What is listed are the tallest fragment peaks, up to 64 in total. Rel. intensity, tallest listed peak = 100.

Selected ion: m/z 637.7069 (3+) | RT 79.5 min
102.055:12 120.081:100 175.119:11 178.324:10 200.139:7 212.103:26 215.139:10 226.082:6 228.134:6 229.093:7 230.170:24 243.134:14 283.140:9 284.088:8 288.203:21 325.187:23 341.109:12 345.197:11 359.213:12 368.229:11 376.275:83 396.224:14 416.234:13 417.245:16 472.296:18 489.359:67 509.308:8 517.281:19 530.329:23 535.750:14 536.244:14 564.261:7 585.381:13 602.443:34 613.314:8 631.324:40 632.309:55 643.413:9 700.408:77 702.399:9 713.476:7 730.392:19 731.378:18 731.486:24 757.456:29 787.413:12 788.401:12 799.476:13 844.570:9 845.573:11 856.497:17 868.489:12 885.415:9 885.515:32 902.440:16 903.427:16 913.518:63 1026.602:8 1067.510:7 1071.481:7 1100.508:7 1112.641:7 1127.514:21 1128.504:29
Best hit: [TMT6plex]-EIIDVGGIQNLIELR, probability 0.99
PTMs: a TMT 6/10/11-plex tag on the N-terminus | Chemical formula: C82[13C]4H148N21[15N]O26 | Error: -2.7 ppm | Matched intensity: 33% | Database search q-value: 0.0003 | Source protein: Ankyrin repeat domain-containing protein 2 (Ankrd2, Q9WV06) | Species: Mus musculus | Observed mass: 1910.099 Da | Residues the ladder does not order: none
Annotated peaks: Imm-E 102.06; y1 175.12; GGI internal 228.13; tag ion 230.17; y2 288.20; b1 359.21; y3 417.25; b2 472.30; y4 530.33; b3 585.38; y5 643.41; b4 700.41; y6 757.46; b5 799.48; b6 856.50; y7-NH3 868.49; y7 885.52; b7 913.52; b8 1026.60; y10 1112.64

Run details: The sample was sourced from Mus musculus. Sample details: strain: C57BL/6J; material: quadriceps muscle; extract: TiO2 phosphopeptide enrichment (acetyl-lysine flow-through); sex: female; mixed groups: young, aged, aged + Corylin, pooled reference. The proteins were cleaved with trypsin. Measured on Orbitrap Fusion Lumos.